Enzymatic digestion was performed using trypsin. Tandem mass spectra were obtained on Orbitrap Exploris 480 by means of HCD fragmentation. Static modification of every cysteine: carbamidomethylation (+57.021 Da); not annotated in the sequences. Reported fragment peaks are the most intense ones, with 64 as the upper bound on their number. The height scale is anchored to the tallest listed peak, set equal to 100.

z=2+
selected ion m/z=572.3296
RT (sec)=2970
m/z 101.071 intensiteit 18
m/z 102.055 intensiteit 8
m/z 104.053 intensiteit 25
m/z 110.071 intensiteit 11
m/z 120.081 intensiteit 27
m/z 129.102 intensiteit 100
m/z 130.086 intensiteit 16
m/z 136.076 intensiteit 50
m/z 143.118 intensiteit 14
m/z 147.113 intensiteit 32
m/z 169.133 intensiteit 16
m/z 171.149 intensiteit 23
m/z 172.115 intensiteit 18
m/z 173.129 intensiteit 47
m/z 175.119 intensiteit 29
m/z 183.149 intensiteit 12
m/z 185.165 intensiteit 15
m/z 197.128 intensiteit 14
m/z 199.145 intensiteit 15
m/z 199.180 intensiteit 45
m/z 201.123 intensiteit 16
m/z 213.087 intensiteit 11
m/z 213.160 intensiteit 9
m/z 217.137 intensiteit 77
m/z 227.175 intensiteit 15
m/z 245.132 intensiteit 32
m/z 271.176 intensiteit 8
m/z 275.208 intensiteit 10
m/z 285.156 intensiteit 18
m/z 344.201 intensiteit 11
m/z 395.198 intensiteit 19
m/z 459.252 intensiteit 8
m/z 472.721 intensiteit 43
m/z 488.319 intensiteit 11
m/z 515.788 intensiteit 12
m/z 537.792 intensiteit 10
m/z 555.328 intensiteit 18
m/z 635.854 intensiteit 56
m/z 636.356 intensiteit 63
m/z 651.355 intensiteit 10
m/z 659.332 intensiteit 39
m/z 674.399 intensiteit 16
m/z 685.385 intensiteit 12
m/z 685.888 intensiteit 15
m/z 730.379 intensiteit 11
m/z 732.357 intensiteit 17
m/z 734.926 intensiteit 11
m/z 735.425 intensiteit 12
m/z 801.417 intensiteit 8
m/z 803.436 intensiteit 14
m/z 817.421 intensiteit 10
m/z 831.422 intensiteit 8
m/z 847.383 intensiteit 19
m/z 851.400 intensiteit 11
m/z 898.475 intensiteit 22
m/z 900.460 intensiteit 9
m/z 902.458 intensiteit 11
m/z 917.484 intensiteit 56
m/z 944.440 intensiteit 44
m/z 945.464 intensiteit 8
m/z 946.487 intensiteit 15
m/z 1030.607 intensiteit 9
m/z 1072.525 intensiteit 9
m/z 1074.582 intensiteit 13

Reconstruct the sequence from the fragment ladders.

For the precursor at m/z 572.3296 in charge state 2+, the neutral mass is 1142.645 Da.

y ladder from the C-terminus, baseline water + proton = 19.018:
y1 147.113: +128.095 = K
y2 275.208: +128.095 = K
y(n) 488.319: +213.111 = a gap (could be G + R, or N + V, in either order)
y(n) 674.399: +186.080 = W
y(n) 803.436: +129.037 = E
y(n) 917.484: +114.048 = N
Step from the final y ion to the whole peptide (MH+): 226.17 = tentatively L/I + L/I

Together the steps give {226.17}NEW{213.111}KK, with each open stretch written as its mass.

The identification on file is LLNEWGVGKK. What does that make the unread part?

226.17 Da is LL, whose residues add up to 226.168.
213.111 Da is GVG, whose residues add up to 213.111.
Its calculated mass is 1142.645 Da, and the precursor gives 1142.645.

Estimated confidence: confident, 99%
Assigned peaks: 102.055 (imm. E), 129.102 (y1-H2O), 130.086 (y1-NH3), 147.113 (y1), 199.180 (a2), 227.175 (b2), 275.208 (y2), 488.319 (y5), 515.788 (y9(2+)), 674.399 (y6), 803.436 (y7), 900.460 (y8-NH3), 917.484 (y8)